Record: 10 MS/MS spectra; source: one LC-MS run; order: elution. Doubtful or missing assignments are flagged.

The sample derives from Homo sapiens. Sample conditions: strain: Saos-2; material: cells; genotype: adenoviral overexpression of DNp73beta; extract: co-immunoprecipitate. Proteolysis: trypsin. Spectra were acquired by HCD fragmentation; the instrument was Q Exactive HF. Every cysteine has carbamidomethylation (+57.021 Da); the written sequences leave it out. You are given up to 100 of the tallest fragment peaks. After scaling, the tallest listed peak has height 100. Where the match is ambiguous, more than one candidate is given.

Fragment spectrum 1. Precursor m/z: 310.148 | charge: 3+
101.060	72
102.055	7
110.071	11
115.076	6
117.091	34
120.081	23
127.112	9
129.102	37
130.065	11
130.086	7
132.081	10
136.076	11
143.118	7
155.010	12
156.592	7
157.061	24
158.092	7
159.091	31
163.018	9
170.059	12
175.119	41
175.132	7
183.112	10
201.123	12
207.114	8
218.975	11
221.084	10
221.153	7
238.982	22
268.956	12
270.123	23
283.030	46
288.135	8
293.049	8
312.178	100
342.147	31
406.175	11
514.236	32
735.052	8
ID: no peptide assigned

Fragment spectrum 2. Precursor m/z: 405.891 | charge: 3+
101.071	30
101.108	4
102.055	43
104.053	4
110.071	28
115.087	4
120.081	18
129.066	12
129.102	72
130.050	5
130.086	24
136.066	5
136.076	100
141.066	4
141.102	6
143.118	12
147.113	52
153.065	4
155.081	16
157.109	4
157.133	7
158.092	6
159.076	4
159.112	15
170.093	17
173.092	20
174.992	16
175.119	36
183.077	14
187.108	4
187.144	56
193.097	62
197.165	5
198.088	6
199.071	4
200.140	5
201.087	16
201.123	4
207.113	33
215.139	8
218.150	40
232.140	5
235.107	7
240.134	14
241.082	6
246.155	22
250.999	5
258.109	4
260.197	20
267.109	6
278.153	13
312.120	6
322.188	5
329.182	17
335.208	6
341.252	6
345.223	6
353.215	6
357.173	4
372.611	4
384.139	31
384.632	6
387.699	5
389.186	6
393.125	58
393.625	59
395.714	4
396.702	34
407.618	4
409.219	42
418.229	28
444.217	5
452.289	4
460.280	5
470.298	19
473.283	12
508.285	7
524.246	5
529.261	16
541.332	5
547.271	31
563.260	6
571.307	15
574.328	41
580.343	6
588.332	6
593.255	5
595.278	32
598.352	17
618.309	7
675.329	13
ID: no peptide assigned

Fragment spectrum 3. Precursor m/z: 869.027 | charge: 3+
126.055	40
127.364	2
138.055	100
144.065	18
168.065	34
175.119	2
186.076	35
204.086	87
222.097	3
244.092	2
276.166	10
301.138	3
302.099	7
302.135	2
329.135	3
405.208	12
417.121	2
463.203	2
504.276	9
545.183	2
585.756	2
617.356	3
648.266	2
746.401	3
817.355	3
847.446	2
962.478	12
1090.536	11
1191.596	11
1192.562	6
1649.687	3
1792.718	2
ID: none found

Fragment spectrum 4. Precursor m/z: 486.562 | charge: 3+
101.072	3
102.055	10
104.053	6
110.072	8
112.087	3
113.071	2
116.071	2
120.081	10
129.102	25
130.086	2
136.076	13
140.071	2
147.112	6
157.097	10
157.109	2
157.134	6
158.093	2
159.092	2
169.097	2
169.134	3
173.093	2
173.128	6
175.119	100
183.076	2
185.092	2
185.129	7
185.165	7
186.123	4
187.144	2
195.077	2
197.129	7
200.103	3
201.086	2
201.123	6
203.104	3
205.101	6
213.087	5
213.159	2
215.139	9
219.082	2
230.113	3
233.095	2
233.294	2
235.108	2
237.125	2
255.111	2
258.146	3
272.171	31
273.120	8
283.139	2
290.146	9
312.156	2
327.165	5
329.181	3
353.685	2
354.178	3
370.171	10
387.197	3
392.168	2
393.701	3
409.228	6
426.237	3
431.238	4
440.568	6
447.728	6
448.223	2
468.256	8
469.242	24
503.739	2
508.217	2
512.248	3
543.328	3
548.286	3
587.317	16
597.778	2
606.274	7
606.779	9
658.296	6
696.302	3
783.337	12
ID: ETVITMSGDDHPR
P(correct): 60%
Close rivals: none of these [40%]
Annotation: {"y1": 175.12, "y2": 272.17, "y7": 783.34, "a1": 102.06, "immonium H": 110.07, "y3": 409.23, "immonium M": 104.05, "b2-18": 213.09, "immonium R-17": 112.09, "a2": 203.10, "y6": 696.30, "y7^2": 392.17, "y1-17": 158.09, "y9^2": 508.22, "b3-18": 312.16, "y1-18": 157.11}

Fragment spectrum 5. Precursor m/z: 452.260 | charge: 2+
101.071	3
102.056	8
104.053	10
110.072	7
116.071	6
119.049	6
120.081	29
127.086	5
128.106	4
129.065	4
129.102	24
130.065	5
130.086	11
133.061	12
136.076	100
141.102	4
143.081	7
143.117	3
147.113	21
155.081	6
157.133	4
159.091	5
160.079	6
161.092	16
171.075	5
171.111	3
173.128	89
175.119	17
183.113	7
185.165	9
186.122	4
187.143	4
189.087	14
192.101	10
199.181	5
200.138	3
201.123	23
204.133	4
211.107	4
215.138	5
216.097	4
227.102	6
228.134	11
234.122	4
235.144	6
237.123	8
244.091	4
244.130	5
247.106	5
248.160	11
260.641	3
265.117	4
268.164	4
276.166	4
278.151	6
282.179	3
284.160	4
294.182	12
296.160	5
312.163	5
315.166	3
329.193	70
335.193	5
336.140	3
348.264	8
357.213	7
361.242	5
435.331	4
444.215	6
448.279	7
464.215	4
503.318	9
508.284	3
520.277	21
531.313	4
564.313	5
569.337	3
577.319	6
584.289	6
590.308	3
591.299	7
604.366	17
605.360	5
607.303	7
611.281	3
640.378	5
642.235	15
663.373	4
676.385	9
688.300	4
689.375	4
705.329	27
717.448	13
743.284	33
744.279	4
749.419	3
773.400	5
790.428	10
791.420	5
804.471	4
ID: INVELSTK
P(correct): 90%
Modifications: none
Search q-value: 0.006
Annotation: {"y1-18": 129.10, "y1": 147.11, "y2": 248.16, "y1-17": 130.09, "b2": 228.13, "y7": 790.43, "y6": 676.39, "immonium E": 102.06, "y4": 448.28, "y5": 577.32, "y3": 335.19, "y7-17": 773.40, "b2-17": 211.11, "b5": 569.34, "a2": 200.14}

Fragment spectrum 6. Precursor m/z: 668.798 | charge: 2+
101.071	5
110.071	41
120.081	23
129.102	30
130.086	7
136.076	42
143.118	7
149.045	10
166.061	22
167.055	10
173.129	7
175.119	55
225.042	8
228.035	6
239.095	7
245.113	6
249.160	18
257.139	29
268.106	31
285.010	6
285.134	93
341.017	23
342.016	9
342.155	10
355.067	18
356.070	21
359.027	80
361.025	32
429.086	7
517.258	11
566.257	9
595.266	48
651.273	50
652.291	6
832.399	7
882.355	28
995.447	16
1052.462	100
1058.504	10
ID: unidentified

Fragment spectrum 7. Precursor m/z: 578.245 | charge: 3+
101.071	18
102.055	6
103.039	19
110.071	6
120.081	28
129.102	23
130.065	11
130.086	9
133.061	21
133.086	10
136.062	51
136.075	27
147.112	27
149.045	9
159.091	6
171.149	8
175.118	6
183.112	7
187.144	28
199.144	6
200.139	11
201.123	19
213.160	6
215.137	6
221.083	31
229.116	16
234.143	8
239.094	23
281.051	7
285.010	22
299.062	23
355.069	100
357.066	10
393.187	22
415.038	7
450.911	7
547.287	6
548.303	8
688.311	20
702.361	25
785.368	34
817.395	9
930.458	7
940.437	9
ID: no reliable match

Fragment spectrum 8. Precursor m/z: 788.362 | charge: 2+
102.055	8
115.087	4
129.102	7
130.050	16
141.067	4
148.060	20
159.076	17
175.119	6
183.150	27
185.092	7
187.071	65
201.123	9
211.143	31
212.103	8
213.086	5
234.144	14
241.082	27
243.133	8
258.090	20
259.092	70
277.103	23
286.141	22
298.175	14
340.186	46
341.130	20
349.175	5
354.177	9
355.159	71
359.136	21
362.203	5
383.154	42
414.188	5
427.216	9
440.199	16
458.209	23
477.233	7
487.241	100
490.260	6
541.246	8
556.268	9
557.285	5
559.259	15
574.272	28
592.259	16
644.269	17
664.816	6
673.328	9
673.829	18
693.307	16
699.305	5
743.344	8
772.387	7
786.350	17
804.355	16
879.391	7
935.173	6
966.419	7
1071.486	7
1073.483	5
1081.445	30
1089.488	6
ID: not identified

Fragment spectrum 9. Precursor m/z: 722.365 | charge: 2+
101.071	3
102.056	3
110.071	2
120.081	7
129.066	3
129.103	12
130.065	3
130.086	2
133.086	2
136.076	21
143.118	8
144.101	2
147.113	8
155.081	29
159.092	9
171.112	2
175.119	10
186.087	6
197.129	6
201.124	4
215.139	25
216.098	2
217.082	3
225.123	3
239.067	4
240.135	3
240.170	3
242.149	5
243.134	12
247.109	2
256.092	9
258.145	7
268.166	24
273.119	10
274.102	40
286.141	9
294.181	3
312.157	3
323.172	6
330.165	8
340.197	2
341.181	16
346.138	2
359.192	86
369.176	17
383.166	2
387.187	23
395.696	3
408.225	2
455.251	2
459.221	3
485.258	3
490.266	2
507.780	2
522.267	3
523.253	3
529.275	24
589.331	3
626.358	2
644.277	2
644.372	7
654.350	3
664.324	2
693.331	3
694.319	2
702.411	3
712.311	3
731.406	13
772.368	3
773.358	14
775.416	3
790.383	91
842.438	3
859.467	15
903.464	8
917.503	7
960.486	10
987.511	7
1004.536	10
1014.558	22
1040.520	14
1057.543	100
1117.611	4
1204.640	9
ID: no reliable match

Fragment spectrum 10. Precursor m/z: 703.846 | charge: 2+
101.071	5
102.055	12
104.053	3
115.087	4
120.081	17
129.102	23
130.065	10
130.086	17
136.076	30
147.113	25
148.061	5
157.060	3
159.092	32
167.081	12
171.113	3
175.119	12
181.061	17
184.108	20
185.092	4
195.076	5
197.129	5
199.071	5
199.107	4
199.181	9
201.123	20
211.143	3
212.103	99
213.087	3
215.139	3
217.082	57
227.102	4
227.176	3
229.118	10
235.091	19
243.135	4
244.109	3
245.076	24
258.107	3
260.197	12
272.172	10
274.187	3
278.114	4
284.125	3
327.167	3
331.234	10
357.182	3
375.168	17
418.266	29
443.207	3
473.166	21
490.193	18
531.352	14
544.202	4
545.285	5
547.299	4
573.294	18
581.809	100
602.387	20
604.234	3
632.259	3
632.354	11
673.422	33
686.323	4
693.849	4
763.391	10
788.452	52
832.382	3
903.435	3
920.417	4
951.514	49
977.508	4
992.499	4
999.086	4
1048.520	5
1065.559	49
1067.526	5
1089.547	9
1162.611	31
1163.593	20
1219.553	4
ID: unassigned